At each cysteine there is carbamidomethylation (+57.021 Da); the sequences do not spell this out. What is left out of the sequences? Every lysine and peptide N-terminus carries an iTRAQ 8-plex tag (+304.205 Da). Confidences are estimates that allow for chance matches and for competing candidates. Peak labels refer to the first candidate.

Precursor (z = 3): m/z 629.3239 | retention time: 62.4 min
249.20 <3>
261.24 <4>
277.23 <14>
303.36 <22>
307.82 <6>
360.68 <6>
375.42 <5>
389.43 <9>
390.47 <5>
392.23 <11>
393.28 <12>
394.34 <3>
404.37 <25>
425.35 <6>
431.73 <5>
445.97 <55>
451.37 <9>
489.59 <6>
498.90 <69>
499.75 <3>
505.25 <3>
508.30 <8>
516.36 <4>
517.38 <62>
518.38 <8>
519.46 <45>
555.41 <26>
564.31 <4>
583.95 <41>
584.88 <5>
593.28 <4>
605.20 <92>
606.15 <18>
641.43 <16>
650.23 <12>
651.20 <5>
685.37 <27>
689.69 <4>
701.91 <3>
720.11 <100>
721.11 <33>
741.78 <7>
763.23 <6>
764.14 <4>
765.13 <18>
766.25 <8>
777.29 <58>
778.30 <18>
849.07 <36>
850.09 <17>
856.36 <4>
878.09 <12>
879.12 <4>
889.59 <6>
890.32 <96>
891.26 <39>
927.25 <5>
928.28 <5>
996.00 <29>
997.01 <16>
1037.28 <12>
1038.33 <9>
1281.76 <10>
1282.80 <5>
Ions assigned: {"720.11": "y5", "890.32": "b5", "605.20": "y4", "498.90": "y7++", "517.38": "b2", "777.29": "b4", "519.46": "b6++", "583.95": "b7++", "891.26": "b5 isotope", "849.07": "y6", "721.11": "y5 isotope", "996.00": "y7", "685.37": "y10++", "555.41": "y8++", "303.36": "y4++", "778.30": "b4 isotope", "606.15": "y4 isotope", "850.09": "y6 isotope", "997.01": "y7 isotope", "641.43": "b8++", "1037.28": "b6", "1281.76": "b8", "1038.33": "b6 isotope", "518.38": "b2 isotope", "741.78": "y11++", "489.59": "y7-H2O++", "360.68": "y5++", "1282.80": "b8 isotope", "689.69": "b9++", "856.36": "b11++"}
Leading candidate: VLPYIFEDPDW(+31.99)R
Assignment confidence: strong, 90%
PTMs: dioxidation on W11
Molecular formula: C82[13C]7H128N19[15N]O25
Calculated mass: 1884.9565 Da
Precursor error: -3.5 ppm
Backbone bonds with an ion: 9 of 11
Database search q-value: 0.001

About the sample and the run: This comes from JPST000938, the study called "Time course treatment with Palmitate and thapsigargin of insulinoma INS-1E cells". The biological source of the sample is Rattus rattus. Rat INS-1E insulinoma cells were treated with palmitate or thapsigargin over a time course (0, 4, 16, 24 h) in biological duplicate, each set labelled with iTRAQ 8-plex. The study maps the beta-cell proteome response to lipotoxicity and ER stress. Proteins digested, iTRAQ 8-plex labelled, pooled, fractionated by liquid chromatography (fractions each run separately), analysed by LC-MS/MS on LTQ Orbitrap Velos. Sample conditions: material: INS-1E insulinoma cells; strain: INS-1E. For digestion, trypsin was used. Mass spectrometer LTQ Orbitrap Velos, fragmentation CID. MS2 resolution: low (0.5 m/z tolerance).